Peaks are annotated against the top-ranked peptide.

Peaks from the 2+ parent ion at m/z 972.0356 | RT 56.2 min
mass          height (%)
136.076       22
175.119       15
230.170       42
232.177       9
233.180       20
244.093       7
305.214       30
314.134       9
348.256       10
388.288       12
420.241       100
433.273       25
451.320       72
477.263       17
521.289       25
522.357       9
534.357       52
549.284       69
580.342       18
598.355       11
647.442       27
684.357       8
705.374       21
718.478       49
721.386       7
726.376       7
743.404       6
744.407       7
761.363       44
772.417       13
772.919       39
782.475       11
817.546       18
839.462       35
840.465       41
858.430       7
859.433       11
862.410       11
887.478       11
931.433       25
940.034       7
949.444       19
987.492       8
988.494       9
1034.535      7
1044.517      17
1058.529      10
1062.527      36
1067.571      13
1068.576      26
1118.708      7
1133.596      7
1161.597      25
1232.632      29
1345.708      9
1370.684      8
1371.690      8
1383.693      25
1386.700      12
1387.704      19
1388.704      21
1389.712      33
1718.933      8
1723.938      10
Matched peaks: y1 +K(+304.21) at 451.320, y2 +M(+15.99) at 598.355, y4 +AL at 782.475, b1 +(+304.21)-D at 420.241, b2 +E at 549.284, b4 +PD at 761.363, b5 +T at 862.410, b6 +S at 949.444, b7 +L at 1062.527, b8 +V at 1161.597, b9 +A at 1232.632, b10 +L at 1345.708, y2-64 at 534.357, y2-18 at 580.342, y3-64 at 647.442, y4-64 at 718.478, y5-64 at 817.546, y8-64 at 1118.708, b6-18 at 931.433, b7-18 at 1044.517, a2 at 521.289, a7 at 1034.535, a8 at 1133.596, parent-64(2+) at 940.034, internal PDT at 314.134, intact tag at 305.214
Proposed peptide: (+304.21)-DEPDTSLVALM(+15.99)K(+304.21) (99%)
Modified residues: a TMTpro tag on the N-terminus, oxidation on M11 and a TMTpro tag on K12; Chemical formula: C72[13C]14H145N15[15N]4O28S; Precursor mass error: -0.6 ppm; Share of listed intensity explained: 54%; Backbone bonds with an ion: 10 of 11; From protein: Activator of 90 kDa heat shock protein ATPase homolog 1 (Ahsa1, M0R811); Protein positions: 126-137; Protein's organism: Rattus norvegicus; Precursor neutral mass: 1942.057 Da

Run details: Material from Rattus norvegicus was analysed. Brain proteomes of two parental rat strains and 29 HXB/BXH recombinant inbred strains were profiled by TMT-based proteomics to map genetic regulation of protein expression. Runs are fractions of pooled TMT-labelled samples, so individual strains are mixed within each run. Conditions of this sample: material: whole brain. For digestion, trypsin was used. Acquisition: HCD on Orbitrap Fusion.